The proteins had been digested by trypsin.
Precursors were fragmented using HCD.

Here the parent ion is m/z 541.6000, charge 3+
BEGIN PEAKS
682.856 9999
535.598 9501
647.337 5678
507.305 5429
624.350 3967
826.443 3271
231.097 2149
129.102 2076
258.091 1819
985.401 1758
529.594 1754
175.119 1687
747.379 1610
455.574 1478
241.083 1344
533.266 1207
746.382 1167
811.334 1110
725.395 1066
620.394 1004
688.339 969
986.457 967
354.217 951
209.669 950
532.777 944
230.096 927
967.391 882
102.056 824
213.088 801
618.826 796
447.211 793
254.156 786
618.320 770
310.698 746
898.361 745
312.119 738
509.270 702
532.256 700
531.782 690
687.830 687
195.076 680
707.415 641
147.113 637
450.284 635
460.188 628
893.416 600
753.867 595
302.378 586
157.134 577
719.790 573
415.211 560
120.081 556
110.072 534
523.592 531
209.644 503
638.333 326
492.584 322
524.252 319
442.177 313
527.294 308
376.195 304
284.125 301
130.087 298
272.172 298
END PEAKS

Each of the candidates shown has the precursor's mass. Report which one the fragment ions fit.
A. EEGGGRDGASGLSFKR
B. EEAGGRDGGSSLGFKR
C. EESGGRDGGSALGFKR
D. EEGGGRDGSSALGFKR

Candidate B.

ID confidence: 0.99
Assigned peaks: [(682.856, "y14^2+"), (535.598, "precursor-18^3+"), (647.337, "y13^2+"), (507.305, "y4"), (231.097, "a2"), (985.401, "b11-18"), (175.119, "y1"), (747.379, "y15^2+"), (455.574, "y14^3+"), (241.083, "b2-18"), (811.334, "b9-18"), (620.394, "y5"), (354.217, "y6^2+"), (102.056, "a1"), (618.826, "y12^2+"), (254.156, "y4^2+"), (310.698, "y5^2+"), (898.361, "b10-18"), (312.119, "b3-18"), (707.415, "y6"), (450.284, "y3"), (120.081, "F immonium"), (638.333, "y13-18^2+")]